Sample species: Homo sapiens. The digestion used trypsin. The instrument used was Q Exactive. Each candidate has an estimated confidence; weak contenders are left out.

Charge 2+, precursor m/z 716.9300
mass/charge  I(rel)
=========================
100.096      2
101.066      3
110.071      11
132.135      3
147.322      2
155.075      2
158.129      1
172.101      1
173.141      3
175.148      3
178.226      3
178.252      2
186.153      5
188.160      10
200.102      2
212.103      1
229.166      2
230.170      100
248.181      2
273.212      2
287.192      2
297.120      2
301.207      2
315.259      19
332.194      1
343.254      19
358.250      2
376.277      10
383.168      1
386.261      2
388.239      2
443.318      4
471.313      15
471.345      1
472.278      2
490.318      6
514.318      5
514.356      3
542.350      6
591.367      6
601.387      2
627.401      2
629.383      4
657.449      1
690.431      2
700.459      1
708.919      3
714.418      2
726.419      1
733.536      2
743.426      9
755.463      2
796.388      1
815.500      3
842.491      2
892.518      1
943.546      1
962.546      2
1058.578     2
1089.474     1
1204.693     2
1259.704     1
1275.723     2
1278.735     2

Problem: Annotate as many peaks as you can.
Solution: 376.277 = y1 +K(tmt) | 490.318 = y2 +N | 591.367 = y3 +T | 690.431 = y4 +V | 962.546 = y7 +ASN | 343.254 = b1 +(tmt)-L | 471.313 = b2 +Q | 542.350 = b3 +A | 629.383 = b4 +S | 743.426 = b5 +N | 842.491 = b6 +V | 943.546 = b7 +T | 315.259 = a1 | 443.318 = a2 | 514.356 = a3 | 601.387 = a4 | 230.170 = intact tag

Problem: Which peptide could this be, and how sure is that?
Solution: (tmt)-LQASNVTNK(tmt), almost certain